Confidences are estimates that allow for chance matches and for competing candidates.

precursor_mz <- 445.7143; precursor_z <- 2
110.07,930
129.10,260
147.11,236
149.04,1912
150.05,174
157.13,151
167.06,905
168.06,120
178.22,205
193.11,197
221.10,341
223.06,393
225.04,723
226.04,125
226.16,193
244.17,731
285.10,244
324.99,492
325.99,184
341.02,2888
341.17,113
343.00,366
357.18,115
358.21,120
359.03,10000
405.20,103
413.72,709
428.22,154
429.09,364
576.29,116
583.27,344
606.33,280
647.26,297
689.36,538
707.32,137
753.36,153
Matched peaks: 110.07 imm(H), 129.10 y1-H2O, 147.11 y1, 221.10 b2-CH4SO, 226.16 y2-H2O, 244.17 y2, 285.10 b2, 358.21 y3, 413.72 precursor-CH4SO^2+, 583.27 b5-CH4SO, 606.33 y5, 647.26 b5, 689.36 y6-CH4SO, 753.36 y6
Possible identities:
* HM(ox)TFNPK: highly likely
Monoisotopic mass: 889.4116 Da
Mass error: +2.7 ppm
Explained intensity: 21%
Backbone bonds with an ion: 5 of 6
From protein: Uncharacterized protein (I4F81_011448, A0ACC3CFC2)
Residues: 114-120
Neutral mass: 889.414 Da
Order taken from the database: T3-F4

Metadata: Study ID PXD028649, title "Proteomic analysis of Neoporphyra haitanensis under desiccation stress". organism=Pyropia haitanensis. Recorded for this sample: material: thalli; treatment: desiccation to 5% relative water content. Proteins were proteolysed with trypsin. Recorded with HCD fragmentation (instrument: Orbitrap Fusion Lumos).